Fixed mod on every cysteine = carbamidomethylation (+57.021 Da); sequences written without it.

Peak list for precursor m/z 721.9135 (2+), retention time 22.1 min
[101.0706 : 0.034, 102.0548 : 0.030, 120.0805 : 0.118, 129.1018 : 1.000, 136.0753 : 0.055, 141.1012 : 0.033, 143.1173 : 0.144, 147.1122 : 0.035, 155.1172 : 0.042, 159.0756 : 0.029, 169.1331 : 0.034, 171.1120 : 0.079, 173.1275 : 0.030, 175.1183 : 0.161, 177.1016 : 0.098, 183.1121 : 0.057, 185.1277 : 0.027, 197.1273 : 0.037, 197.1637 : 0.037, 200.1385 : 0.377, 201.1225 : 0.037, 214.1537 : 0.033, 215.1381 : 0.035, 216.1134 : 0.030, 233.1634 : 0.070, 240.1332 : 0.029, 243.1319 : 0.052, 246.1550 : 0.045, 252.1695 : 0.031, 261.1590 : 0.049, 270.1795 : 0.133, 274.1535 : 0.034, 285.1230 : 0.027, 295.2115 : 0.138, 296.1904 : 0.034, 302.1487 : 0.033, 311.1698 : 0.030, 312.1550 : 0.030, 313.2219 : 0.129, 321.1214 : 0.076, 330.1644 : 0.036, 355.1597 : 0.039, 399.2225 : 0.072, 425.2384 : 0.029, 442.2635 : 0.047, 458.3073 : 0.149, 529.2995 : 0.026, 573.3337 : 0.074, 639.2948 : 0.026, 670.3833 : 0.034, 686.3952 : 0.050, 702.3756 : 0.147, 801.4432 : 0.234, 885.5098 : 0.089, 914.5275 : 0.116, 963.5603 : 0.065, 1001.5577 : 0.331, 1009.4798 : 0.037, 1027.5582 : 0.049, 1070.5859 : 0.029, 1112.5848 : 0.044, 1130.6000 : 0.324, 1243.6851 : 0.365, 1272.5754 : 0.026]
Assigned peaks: y1 +R (175.1183), y2 +A (246.1550), y4 +LV (458.3073), y5 +D (573.3337), y6 +E (702.3756), y7 +V (801.4432), y8 +L (914.5275), y9 +S (1001.5577), y10 +E (1130.6000), y11 +L (1243.6851), y12^2+ +K (686.3952), b2 +AK (200.1385), b3 +L (313.2219), b4 +E (442.2635), b5 +S (529.2995), y10-18 (1112.5848), b2-17 (183.1121), b3-18 (295.2115), b4-17 (425.2384), internal VA-28 (143.1173), internal VA (171.1120), internal SL-28 (173.1275), internal SL (201.1225), internal LE-28 (215.1381), internal LE (243.1319), internal LES-18 (312.1550), internal LES (330.1644), internal DLVA (399.2225), imm(E) (102.0548)
Proposed peptide: AKLESLVEDLVAR
Posterior probability: 99%
Mods: none | Molecular formula: C63H111N17O21 | Calculated mass: 1441.8140 Da | Mass error: -1.1 ppm | Share of listed intensity explained: 57% | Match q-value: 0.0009 | Measured neutral mass: 1441.812 Da | Residues the ladder does not order: L10-V11

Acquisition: The digest was prepared with trypsin. Instrument: Q Exactive HF; fragmentation: HCD.